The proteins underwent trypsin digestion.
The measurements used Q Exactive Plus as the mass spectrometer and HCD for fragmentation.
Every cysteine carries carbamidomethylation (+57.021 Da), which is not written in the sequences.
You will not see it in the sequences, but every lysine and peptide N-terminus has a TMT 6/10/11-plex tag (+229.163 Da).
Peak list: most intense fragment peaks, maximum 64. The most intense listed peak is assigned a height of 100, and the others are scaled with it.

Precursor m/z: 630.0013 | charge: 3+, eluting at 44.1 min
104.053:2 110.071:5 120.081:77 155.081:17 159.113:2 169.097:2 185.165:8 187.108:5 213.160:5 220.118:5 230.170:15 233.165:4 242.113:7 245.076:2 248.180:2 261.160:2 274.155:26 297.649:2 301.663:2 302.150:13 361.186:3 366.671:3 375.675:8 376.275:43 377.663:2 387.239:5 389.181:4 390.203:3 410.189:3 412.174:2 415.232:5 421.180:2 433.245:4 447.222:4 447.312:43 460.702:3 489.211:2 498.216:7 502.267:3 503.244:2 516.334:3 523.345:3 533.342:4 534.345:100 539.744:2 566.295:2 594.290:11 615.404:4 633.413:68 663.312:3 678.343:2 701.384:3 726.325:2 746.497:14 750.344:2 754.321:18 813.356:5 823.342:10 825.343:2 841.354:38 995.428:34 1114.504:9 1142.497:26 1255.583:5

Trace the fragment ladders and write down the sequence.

A neutral mass of 1886.982 Da follows from the precursor at m/z 630.0013 with charge 3+.

The y-ion series, read from the C-terminus, with a start of 19.018 (water plus a proton):
y1 376.275: +357.257 = K(+229.16)
y2 447.312: +71.037 = A
y3 534.345: +87.033 = S
y4 633.413: +99.068 = V
y5 746.497: +113.084 = L/I
Last y ion to MH+: 1141.49 = a stretch that the mass alone does not identify

With a proton (1.007) as the starting point, the b ladder from the N-terminus reads:
b1 390.203: +389.196 = C(+57.02) with the terminal +229.16
b2 447.222: +57.019 = G
b3 594.290: +147.068 = F
b4 754.321: +160.031 = C(+57.02)
b5 841.354: +87.033 = S
b7 995.428: +154.074 = possibly G + P (order not shown)
b8 1142.497: +147.069 = F
b9 1255.583: +113.086 = L/I

Sequence with mass gaps: CGFCS[154.074]FLVSAK. Each L may be isoleucine.

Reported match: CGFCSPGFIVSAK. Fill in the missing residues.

154.074 Da is PG, whose residues add up to 154.074.
Its calculated mass is 1886.979 Da, and the precursor gives 1886.982.

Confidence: 0.99
Identified fragments: 376.275 y1 | 447.312 y2 | 534.345 y3 | 633.413 y4 | 746.497 y5 | 390.203 b1 | 447.222 b2 | 594.290 b3 | 754.321 b4 | 841.354 b5 | 995.428 b7 | 1142.497 b8 | 1255.583 b9 | 516.334 y3-18 | 615.404 y4-18 | 823.342 b5-18 | 566.295 a3 | 726.325 a4 | 813.356 a5 | 1114.504 a8 | 155.081 int. PG | 159.113 int. VS-28 | 169.097 int. VS-18 | 185.165 int. IV-28 | 187.108 int. VS | 213.160 int. IV | 233.165 int. FI-28 | 242.113 int. SPG | 261.160 int. FI | 302.150 int. PGF | 389.181 int. SPGF | 415.232 int. PGFI | 120.081 Imm-F | 230.170 cleaved tag